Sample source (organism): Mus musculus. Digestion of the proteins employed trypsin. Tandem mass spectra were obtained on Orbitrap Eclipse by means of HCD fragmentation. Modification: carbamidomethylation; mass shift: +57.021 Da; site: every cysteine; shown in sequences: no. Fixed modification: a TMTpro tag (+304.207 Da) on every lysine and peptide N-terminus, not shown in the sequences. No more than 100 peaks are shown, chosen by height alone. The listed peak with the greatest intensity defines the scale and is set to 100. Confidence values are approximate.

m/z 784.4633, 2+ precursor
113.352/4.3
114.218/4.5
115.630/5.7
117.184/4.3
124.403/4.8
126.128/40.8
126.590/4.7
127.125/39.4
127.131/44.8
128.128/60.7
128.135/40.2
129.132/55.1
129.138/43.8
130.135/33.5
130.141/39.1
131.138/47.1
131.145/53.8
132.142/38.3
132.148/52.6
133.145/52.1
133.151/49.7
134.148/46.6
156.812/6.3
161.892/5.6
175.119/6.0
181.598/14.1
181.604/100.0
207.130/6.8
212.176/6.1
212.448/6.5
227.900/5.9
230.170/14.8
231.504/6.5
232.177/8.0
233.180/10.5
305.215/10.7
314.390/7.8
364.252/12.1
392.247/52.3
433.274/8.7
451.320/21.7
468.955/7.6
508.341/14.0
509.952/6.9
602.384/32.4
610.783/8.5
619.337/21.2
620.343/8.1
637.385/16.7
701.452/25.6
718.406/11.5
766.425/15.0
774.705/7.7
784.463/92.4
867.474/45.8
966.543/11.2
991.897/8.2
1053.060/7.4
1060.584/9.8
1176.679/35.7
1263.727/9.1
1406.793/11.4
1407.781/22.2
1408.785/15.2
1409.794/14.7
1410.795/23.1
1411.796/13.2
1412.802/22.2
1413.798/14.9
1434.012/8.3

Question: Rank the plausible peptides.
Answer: SPLVTEEGK
Assignment confidence: very high
Alternative assignments: none

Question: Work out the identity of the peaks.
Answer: 126.13 is reporter ion; 127.13 is reporter ion; 127.13 is reporter ion; 128.13 is reporter ion; 128.14 is reporter ion; 129.13 is reporter ion; 129.14 is reporter ion; 130.14 is reporter ion; 130.14 is reporter ion; 131.14 is reporter ion; 131.15 is reporter ion; 132.14 is reporter ion; 132.15 is reporter ion; 133.15 is reporter ion; 133.15 is reporter ion; 134.15 is reporter ion; 305.22 is intact tag; 364.25 is a1; 392.25 is b1; 451.32 is y1; 508.34 is y2; 602.38 is b3; 637.39 is y3; 701.45 is b4; 766.43 is y4; 784.46 is prec++; 867.47 is y5; 966.54 is y6; 1060.58 is b7; 1176.68 is y8

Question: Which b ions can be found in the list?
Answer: b1, b3, b4 and b7.